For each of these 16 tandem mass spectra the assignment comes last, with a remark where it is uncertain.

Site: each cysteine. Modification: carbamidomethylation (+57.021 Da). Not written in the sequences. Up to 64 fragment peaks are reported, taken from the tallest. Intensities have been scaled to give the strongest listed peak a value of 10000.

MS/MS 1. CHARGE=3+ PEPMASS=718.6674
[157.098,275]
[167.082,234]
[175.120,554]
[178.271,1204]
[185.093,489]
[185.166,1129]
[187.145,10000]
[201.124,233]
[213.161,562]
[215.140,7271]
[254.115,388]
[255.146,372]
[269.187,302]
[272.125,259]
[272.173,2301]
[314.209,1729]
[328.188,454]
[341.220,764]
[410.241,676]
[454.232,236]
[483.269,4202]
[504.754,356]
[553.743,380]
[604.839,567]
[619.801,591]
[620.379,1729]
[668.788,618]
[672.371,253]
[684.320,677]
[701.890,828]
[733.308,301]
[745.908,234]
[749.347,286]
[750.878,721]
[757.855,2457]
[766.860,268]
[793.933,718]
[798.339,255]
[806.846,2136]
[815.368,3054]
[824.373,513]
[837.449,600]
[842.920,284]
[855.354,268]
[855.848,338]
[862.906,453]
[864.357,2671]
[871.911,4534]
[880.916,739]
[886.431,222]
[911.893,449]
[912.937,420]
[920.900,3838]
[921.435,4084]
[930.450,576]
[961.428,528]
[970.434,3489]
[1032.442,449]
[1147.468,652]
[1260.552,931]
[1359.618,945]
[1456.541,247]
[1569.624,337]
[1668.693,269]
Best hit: TLVLDFETEGERNS[Phospho]PNPR
Reliability: confident
Matched intensity: 71% | Stretches of unproven order: T1-L2, T8-E9, G10-S14, P15-N16
Peaks accounted for: 175.120 y1; 185.166 LV-28 internal; 187.145 a2; 213.161 LV internal; 215.140 b2; 255.146 y2-17; 272.173 y2; 314.209 b3; 328.188 VLD internal; 483.269 y4; 504.754 y9-98^2; 553.743 y9^2; 619.801 y11-98^2; 668.788 y11^2; 684.320 y12-98^2; 733.308 y12^2; 757.855 y13-98^2; 798.339 y13-17^2; 806.846 y13^2; 815.368 y14-98^2; 855.354 y14-18^2; 855.848 y14-17^2; 864.357 y14^2; 871.911 y15-98^2; 911.893 y15-18^2; 920.900 y15^2; 961.428 y16-18^2; 970.434 y16^2

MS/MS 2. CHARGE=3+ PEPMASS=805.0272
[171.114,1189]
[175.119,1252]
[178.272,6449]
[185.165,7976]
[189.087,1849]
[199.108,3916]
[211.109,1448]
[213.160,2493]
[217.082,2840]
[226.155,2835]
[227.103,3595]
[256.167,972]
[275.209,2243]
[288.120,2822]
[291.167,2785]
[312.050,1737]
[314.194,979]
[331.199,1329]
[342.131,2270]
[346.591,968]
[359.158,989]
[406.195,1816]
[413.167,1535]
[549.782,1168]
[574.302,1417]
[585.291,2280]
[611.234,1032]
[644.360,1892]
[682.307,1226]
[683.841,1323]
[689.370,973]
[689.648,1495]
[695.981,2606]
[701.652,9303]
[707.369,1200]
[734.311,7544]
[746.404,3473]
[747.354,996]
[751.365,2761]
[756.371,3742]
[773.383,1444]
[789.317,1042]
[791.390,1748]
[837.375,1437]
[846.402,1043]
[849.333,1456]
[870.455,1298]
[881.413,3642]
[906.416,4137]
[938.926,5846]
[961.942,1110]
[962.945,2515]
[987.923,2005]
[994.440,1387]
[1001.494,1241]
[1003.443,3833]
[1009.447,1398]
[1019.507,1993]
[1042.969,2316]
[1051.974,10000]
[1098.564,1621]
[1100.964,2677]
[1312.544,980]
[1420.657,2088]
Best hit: VIPEDAS[Phospho]ESEEKLDQKEDGSK
Reliability: possible
Could also be: VIPEDASES[Phospho]EEKLDQKEDGSK - possible
Same sequence; the site is what is uncertain.
Peaks accounted for (first sequence): 185.165 a2; 213.160 b2; 291.167 y3; 342.131 PED internal; 406.195 y4; 413.167 PEDA internal; 574.302 y10^2; 734.311 y19^3; 773.383 y7-18; 791.390 y7; 881.413 y16-98^2; 906.416 y8; 938.926 y17-98^2; 987.923 y17^2; 1001.494 y9-18; 1003.443 y18-98^2; 1019.507 y9; 1051.974 y19-98^2; 1100.964 y19^2

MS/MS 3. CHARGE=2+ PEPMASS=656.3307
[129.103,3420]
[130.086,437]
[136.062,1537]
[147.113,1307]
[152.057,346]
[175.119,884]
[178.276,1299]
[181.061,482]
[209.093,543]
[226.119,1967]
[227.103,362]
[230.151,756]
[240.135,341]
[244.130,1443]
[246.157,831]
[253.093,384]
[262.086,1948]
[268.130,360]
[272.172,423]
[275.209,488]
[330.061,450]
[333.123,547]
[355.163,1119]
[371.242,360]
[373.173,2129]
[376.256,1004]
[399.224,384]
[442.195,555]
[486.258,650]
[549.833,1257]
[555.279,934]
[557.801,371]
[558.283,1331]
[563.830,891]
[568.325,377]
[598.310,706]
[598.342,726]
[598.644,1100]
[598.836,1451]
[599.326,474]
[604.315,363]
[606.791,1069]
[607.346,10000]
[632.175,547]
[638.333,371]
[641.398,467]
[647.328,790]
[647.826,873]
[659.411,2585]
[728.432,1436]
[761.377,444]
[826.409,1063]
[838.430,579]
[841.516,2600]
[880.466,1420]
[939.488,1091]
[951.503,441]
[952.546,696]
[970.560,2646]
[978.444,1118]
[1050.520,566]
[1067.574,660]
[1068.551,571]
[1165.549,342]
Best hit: DKEIS[Phospho]PSVTKK
Reliability: confident
Matched intensity: 62% | Stretches of unproven order: D1-K2, P6-V8
Peaks accounted for: 129.103 y1-18; 130.086 y1-17; 147.113 y1; 226.119 b2-18; 227.103 b2-17; 230.151 TK internal; 244.130 b2; 275.209 y2; 355.163 b3-18; 373.173 b3; 376.256 y3; 486.258 b4; 549.833 y10-98^2; 555.279 b5-98; 607.346 precursor-98^2; 641.398 y6-18; 647.328 precursor-18^2; 647.826 precursor-17^2; 659.411 y6; 728.432 y7-98; 826.409 y7; 838.430 b8-98; 841.516 y8-98; 939.488 y8; 970.560 y9-98; 1050.520 y9-18; 1067.574 b10-98; 1165.549 b10

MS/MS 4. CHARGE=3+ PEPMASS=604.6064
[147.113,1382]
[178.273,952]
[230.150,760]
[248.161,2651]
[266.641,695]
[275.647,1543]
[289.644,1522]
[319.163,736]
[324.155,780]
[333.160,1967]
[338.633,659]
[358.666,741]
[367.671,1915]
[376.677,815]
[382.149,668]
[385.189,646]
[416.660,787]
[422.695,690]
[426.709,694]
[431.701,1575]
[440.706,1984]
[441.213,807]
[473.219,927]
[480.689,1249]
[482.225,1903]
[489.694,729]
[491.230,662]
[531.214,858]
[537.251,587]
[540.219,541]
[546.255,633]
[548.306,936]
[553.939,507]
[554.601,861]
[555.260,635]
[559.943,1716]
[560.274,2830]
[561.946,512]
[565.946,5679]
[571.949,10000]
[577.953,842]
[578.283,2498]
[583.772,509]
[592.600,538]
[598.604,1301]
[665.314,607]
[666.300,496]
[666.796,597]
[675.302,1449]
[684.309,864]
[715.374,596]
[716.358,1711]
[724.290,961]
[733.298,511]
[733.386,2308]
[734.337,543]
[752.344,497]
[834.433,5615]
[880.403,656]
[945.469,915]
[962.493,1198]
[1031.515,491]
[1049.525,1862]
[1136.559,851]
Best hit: GRAS[Phospho]SHSSQTQGGGSVTK
Reliability: possible
Could also be: GRASS[Phospho]HSSQTQGGGSVTK - possible
Same sequence; the site is what is uncertain.
Peaks accounted for (first sequence): 147.113 y1; 230.150 y2-18; 248.161 y2; 289.644 b6-98^2; 333.160 b7-98^2; 338.633 b6^2; 376.677 b8-98^2; 382.149 b7^2; 416.660 b8-18^2; 440.706 b9-98^2; 441.213 b9-98^2 13C; 480.689 b9-18^2; 489.694 b9^2; 491.230 b10-98^2; 531.214 b10-18^2; 540.219 b10^2; 548.306 y6; 555.260 b11-98^2; 560.274 y12-17^2; 571.949 precursor-98^3; 578.283 b6-98; 583.772 b12-98^2; 598.604 precursor-18^3; 665.314 b7-98; 684.309 b15-98^2; 715.374 y8-18; 716.358 y8-17; 724.290 b15-18^2; 733.298 b15^2; 733.386 y8; 752.344 b8-98; 834.433 y9; 880.403 b9-98; 945.469 y10-17; 962.493 y10; 1031.515 y11-18; 1049.525 y11; 1136.559 y12

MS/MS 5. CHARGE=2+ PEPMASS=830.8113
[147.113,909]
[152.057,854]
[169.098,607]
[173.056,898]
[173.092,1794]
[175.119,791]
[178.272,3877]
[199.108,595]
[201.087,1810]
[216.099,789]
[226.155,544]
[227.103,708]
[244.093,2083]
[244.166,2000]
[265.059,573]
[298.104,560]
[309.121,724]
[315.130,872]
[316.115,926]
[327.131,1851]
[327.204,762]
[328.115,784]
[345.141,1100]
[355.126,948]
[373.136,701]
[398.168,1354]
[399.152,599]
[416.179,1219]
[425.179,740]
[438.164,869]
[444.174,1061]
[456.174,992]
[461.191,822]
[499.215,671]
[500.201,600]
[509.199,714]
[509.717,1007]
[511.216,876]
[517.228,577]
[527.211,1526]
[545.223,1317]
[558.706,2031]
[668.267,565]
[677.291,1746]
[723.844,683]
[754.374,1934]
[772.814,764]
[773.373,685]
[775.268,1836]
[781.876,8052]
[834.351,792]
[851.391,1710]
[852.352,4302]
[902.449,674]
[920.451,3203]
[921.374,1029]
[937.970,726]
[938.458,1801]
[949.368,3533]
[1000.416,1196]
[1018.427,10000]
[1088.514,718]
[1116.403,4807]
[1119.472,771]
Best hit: AEDGATPS[Phospho]PSNET[Phospho]PK
Reliability: confident
Matched intensity: 53% | Stretches of unproven order: A1-E2, P7-S8, P9-S10, N11-E12
Peaks accounted for: 147.113 y1; 173.056 DG internal; 173.092 a2; 199.108 TP internal; 201.087 b2; 216.099 NE-28 internal; 226.155 y2-18; 244.093 NE internal; 244.166 y2; 265.059 PS[Phospho] internal; 298.104 b3-18; 316.115 b3; 327.204 y3-98; 345.141 a4; 355.126 b4-18; 373.136 b4; 416.179 a5; 425.179 y3; 444.174 b5; 461.191 y8-98^2; 509.717 y9-98^2; 517.228 a6; 527.211 b6-18; 545.223 b6; 558.706 y9^2; 668.267 y5; 754.374 y7-98; 852.352 y7; 921.374 y8-98; 1018.427 y9-98; 1116.403 y9; 1119.472 y10-98

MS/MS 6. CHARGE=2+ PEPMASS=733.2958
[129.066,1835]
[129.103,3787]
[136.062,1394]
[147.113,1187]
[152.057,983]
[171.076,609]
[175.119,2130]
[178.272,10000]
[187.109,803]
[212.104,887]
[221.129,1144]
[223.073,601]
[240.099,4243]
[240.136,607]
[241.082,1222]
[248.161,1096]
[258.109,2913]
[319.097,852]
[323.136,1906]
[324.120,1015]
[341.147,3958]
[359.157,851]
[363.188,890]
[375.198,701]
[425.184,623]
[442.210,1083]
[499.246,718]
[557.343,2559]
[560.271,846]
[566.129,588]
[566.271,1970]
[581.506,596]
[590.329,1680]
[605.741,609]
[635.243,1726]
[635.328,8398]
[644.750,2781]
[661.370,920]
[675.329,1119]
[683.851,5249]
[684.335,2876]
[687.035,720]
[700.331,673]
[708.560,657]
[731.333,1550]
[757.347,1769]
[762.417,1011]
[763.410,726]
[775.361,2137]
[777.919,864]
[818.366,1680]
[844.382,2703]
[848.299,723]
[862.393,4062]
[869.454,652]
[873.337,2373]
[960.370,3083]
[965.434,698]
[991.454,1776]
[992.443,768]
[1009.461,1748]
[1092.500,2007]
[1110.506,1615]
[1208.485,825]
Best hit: EQTFSGGTS[Phospho]QDTK
Reliability: probable
Could also be: EQTFSGGT[Phospho]SQDTK - unlikely
Same sequence; the site is what is uncertain.
Matched intensity: 32% | Stretches of unproven order: E1-Q2, G6-Q10
Peaks accounted for (first sequence): 129.103 y1-18; 147.113 y1; 240.099 b2-18; 241.082 b2-17; 248.161 y2; 258.109 b2; 341.147 b3-18; 359.157 b3; 363.188 y3; 560.271 y5-98; 775.361 y8-98; 862.393 y9-98; 873.337 y8; 960.370 y9; 1009.461 y10-98; 1110.506 y11-98; 1208.485 y11

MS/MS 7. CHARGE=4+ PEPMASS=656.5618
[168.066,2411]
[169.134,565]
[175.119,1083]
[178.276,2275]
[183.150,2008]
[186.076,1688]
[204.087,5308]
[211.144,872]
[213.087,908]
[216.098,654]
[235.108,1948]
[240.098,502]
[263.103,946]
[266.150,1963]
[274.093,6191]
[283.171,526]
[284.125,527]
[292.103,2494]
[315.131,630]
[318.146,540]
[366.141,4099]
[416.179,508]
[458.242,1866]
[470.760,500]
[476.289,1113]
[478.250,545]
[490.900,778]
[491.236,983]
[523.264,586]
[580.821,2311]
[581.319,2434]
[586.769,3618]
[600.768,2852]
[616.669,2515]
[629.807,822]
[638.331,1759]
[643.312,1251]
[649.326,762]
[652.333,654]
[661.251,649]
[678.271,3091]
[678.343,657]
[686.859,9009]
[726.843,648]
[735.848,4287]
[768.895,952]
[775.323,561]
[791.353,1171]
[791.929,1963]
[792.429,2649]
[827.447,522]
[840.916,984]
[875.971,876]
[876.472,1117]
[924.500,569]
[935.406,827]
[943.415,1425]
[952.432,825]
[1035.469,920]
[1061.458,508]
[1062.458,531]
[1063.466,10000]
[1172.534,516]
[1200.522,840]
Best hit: not identified

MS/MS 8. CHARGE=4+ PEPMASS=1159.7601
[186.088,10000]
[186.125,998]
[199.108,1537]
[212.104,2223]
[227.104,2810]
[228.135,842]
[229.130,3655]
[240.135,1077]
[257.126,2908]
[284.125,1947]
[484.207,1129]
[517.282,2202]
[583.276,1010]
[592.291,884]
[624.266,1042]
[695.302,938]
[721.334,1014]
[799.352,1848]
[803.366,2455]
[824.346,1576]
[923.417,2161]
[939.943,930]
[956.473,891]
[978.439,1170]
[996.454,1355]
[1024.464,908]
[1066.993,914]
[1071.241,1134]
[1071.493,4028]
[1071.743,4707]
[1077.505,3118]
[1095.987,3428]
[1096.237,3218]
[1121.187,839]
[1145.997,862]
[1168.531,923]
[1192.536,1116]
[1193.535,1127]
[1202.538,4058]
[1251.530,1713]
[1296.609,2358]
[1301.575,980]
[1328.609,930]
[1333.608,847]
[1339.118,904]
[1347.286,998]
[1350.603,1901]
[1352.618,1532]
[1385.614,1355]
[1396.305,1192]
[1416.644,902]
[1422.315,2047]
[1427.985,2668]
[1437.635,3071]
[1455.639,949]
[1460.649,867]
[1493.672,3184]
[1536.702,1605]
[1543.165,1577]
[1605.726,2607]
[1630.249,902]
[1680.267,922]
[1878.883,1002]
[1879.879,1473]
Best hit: no reliable match

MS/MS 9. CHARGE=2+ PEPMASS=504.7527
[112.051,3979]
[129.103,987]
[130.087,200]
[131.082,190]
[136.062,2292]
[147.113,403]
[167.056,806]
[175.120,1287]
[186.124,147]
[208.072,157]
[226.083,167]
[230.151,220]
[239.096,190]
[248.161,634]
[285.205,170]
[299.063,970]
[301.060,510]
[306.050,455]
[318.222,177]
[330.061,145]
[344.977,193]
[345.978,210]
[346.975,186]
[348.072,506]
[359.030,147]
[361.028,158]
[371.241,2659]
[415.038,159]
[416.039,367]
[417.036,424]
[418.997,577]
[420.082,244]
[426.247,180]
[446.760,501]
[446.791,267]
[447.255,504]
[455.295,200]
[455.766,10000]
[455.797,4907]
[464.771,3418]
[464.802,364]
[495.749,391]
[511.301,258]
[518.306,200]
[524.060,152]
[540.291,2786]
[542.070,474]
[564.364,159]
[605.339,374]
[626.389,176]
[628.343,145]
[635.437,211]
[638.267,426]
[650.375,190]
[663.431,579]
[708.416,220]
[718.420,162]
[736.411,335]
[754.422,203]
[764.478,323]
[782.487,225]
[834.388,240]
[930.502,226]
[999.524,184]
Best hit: none found

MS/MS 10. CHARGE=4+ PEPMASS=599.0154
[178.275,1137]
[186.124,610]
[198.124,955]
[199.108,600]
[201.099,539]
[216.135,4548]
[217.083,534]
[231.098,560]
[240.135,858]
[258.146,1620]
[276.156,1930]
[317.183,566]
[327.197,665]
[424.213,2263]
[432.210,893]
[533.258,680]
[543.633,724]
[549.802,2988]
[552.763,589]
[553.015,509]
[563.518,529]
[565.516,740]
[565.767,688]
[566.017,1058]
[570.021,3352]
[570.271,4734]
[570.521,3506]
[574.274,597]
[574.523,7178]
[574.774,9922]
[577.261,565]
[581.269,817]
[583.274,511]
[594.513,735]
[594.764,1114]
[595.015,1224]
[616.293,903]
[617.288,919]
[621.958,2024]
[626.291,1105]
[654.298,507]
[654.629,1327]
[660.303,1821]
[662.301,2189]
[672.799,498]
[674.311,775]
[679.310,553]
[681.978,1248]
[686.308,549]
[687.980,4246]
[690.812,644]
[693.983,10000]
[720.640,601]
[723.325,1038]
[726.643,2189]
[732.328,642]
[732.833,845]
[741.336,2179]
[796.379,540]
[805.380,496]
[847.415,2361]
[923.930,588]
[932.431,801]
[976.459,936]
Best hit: SKTDGS[Phospho]QKTESSTEGKEQEEK
Reliability: likely
Could also be: SKTDGSQKT[Phospho]ESSTEGKEQEEK - unlikely
Same sequence; the site is what is uncertain.
Peaks accounted for (first sequence): 186.124 GK internal; 198.124 b2-18; 199.108 b2-17; 216.135 b2; 217.083 TD internal; 231.098 TE internal; 258.146 y2-18; 276.156 y2; 317.183 b3; 424.213 y7^2; 432.210 b4; 533.258 y4; 574.523 precursor-98^4; 574.774 precursor-98^4 13C; 577.261 y20^4; 594.513 precursor-18^4; 594.764 precursor-17^4; 595.015 precursor-17^4 13C; 617.288 y11-18^2; 626.291 y11^2; 660.303 b13-98^2; 662.301 y5; 686.308 b7-98; 690.812 y12^2; 726.643 y19^3; 732.328 y13-18^2; 732.833 y13-18^2 13C; 741.336 y13^2; 796.379 y14-18^2; 805.380 y14^2; 847.415 y7; 932.431 y17-98^2; 976.459 y8

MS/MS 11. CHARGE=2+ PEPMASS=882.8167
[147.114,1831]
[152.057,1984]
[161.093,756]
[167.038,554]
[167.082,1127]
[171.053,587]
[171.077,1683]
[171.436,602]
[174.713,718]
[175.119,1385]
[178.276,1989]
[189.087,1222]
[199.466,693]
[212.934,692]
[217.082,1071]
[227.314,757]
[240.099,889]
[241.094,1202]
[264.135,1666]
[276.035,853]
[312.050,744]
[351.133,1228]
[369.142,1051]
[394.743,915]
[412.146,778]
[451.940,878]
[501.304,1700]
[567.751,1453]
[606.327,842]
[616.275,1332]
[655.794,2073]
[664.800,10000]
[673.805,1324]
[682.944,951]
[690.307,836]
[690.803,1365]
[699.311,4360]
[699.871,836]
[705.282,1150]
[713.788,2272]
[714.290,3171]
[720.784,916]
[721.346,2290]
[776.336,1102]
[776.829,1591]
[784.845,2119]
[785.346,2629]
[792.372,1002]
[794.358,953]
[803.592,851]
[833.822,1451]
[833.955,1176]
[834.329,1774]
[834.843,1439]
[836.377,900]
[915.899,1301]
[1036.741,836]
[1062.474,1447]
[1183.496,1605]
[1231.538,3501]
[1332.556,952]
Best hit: not identified

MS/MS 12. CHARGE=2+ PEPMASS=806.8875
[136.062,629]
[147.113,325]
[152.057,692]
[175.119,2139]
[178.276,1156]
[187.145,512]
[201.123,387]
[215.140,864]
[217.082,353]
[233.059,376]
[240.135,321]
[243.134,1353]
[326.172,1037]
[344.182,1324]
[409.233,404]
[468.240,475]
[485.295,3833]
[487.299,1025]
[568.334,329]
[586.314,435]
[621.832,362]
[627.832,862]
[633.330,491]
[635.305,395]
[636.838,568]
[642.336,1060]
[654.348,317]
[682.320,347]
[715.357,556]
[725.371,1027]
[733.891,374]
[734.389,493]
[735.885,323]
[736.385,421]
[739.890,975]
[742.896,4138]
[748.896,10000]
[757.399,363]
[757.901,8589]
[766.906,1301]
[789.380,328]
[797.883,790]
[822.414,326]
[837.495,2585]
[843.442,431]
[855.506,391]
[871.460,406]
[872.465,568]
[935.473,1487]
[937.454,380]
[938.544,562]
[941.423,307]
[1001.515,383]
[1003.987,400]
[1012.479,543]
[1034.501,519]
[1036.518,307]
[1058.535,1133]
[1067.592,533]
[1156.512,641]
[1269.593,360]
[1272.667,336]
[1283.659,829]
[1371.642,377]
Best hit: LETLGSASTST[Phospho]PGRR
Reliability: likely
Could also be: LETLGSAS[Phospho]TSTPGRR - unlikely; LETLGSASTS[Phospho]TPGRR - unlikely
Same sequence; the site is what is uncertain.
Peaks accounted for (first sequence): 175.119 y1; 215.140 a2; 243.134 b2; 326.172 b3-18; 344.182 b3; 485.295 y4; 568.334 y5-98; 586.314 y12-98^2; 635.305 y12^2; 636.838 y13-98^2; 654.348 b7-18; 757.901 precursor-98^2; 797.883 precursor-18^2; 843.442 y8-98; 941.423 y8; 1001.515 y10-98; 1058.535 y11-98; 1156.512 y11; 1269.593 y12; 1272.667 y13-98

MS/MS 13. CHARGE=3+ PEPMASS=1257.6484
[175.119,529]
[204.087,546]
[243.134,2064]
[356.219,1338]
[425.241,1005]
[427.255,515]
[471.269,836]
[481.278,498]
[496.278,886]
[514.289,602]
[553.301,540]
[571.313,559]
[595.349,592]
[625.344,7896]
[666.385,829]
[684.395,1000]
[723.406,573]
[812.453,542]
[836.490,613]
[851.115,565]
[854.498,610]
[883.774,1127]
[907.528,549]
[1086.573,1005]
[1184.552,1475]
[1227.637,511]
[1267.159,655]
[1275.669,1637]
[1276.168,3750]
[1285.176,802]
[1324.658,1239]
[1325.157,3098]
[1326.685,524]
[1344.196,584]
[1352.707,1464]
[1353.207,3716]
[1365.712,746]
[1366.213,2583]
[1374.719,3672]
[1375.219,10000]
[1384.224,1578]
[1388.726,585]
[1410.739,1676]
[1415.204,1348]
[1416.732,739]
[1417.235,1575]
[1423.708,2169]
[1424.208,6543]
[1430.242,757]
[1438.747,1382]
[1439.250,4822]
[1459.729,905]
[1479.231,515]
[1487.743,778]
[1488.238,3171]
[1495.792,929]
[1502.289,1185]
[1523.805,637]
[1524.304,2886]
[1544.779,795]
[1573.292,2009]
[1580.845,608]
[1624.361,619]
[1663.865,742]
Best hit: no peptide assigned

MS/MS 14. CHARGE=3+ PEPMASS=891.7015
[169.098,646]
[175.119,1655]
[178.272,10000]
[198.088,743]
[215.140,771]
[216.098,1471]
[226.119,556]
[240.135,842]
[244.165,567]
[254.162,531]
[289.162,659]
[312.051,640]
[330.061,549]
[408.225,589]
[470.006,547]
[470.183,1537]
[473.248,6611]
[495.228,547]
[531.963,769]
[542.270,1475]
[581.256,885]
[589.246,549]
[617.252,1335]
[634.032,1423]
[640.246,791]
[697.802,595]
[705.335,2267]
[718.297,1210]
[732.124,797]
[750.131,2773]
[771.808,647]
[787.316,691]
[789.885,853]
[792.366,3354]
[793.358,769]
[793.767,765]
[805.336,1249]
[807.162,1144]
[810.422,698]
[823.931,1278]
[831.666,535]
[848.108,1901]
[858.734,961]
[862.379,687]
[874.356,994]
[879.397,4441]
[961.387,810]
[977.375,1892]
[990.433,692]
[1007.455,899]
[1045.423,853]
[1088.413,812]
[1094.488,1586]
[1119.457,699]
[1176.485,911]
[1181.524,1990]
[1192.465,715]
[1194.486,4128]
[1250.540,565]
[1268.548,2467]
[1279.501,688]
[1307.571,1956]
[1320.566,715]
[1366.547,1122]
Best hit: SNMHFTSSSTGGLSSSQSSYS[Phospho]PSNR
Reliability: confident
Matched intensity: 58% | Stretches of unproven order: S1-H4, S8-G12, S16-Q17, S18-Y20, P22-S23
Peaks accounted for: 175.119 y1; 198.088 SQ-18 internal; 216.098 SQ internal; 289.162 y2; 470.183 b4; 473.248 y4; 542.270 y5-98; 617.252 b5; 640.246 y5; 697.802 b14^2; 705.335 y6-98; 718.297 b6; 787.316 b7-18; 792.366 y7-98; 793.358 y7-98 13C; 805.336 b7; 874.356 b8-18; 879.397 y8-98; 961.387 b9-18; 977.375 y8; 1007.455 y9-98; 1088.413 y9-17; 1094.488 y10-98; 1119.457 b11-18; 1176.485 b12-18; 1181.524 y11-98; 1192.465 y10; 1194.486 b12; 1268.548 y12-98; 1279.501 y11; 1307.571 b13

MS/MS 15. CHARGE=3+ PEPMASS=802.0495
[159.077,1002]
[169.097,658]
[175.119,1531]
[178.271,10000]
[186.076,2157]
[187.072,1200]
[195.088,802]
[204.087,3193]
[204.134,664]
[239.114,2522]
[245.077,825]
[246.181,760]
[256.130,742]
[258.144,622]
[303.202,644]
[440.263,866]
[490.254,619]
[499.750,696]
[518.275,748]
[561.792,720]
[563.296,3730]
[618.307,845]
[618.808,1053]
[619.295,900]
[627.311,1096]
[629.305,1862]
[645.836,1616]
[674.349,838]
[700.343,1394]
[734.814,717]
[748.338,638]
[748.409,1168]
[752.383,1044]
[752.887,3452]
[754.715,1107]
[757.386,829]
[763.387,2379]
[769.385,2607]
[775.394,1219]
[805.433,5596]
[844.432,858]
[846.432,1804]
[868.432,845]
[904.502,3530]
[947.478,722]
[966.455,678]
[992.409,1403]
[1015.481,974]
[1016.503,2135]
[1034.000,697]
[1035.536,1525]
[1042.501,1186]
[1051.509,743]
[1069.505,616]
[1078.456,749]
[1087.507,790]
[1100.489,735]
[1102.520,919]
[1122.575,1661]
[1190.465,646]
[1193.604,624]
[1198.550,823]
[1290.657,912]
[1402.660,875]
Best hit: SRTESITATS[Phospho]PASMVGGKPGSFR
Reliability: confident
Matched intensity: 38% | Stretches of unproven order: S1-I6, G17-K18, P19-F22
Peaks accounted for: 175.119 y1; 256.130 PAS internal; 518.275 y10^2; 561.792 y11^2; 563.296 y5; 645.836 y13^2; 674.349 b6; 748.409 y7; 757.386 b7-18; 769.385 precursor-98^3; 775.394 b7; 805.433 y8; 846.432 b8; 904.502 y9; 947.478 b9; 1016.503 b10-98; 1035.536 y10; 1122.575 y11; 1193.604 y12; 1290.657 y13; 1402.660 b14-98

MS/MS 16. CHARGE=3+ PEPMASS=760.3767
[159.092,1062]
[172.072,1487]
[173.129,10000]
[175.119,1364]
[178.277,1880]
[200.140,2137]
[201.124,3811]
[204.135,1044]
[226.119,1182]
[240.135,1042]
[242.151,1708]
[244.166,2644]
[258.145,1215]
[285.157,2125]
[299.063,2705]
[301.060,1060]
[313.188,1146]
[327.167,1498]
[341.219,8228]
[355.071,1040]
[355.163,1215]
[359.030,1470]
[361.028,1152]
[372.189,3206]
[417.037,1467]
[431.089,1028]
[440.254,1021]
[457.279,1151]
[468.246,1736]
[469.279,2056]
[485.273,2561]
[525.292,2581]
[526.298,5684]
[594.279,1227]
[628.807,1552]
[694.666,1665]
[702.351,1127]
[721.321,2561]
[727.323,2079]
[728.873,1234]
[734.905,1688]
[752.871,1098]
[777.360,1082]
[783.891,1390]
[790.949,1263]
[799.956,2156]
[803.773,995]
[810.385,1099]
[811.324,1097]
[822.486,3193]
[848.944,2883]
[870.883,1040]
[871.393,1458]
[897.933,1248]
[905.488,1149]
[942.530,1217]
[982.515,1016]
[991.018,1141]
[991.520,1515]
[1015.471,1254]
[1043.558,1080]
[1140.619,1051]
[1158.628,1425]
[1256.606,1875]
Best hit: SLGNILQAKPTS[Phospho]S[Phospho]PAKGPPQK
Reliability: possible
Could also be: SLGNILQAKPT[Phospho]SS[Phospho]PAKGPPQK - unlikely; SLGNILQAKPT[Phospho]S[Phospho]SPAKGPPQK - unlikely
Same sequence; the site is what is uncertain.
Peaks accounted for (first sequence): 173.129 a2; 201.124 b2; 240.135 b3-18; 258.145 b3; 285.157 LGN internal; 313.188 LQA internal; 341.219 NIL internal; 355.163 b4-17; 372.189 b4; 457.279 a5; 468.246 b5-17; 469.279 y4; 485.273 b5; 526.298 y5; 628.807 y12-98^2; 777.360 y14^2; 822.486 y8; 848.944 y16-98^2; 897.933 y16^2; 991.018 y19-98^2; 991.520 y19-98^2 13C; 1256.606 y12-98

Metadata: Species in the dataset: Saccharomyces cerevisiae and Homo sapiens. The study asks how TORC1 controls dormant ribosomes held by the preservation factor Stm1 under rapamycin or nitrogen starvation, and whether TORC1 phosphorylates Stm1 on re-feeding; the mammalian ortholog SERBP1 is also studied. Instrument | Orbitrap Fusion Lumos.